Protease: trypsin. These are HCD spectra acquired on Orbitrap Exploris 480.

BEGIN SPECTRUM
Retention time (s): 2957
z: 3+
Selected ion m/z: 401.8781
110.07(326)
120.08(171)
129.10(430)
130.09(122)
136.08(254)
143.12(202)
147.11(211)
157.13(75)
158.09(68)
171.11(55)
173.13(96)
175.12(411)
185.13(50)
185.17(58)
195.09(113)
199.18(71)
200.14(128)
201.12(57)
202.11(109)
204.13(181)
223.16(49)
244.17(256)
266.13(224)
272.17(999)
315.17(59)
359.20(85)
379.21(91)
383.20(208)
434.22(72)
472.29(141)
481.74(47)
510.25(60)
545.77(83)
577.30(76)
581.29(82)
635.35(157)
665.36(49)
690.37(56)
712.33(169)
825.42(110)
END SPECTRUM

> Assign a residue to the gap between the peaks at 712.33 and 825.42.
The gap equals 113.09 and corresponds to leucine or isoleucine (L/I), which has a residue mass of 113.08.

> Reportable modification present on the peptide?
Modifications to report: none.

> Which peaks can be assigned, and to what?
y1 +K (147.11) | y2 +G (204.13) | y4 +TE (434.22) | y5 +F (581.29) | y6 +M (712.33) | y7 +I (825.42) | y8++ +H (481.74) | y9++ +G (510.25) | y10++ +A (545.77) | b2 +IA (185.13) | b4 +GH (379.21) | y1-H2O (129.10) | y1-NH3 (130.09) | y3-H2O (315.17) | a2 (157.13) | internal AGH (266.13) | Imm-H (110.07) | Imm-F (120.08)

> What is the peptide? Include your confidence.
IAGHIMFTEGK 99%

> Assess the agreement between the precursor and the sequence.
The mass error is +0.6 ppm, as the calculated m/z is 401.8779.

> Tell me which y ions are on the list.
y1, y2, y4, y5, y6, y7, y8, y9 and y10.

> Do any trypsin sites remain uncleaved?
It has none.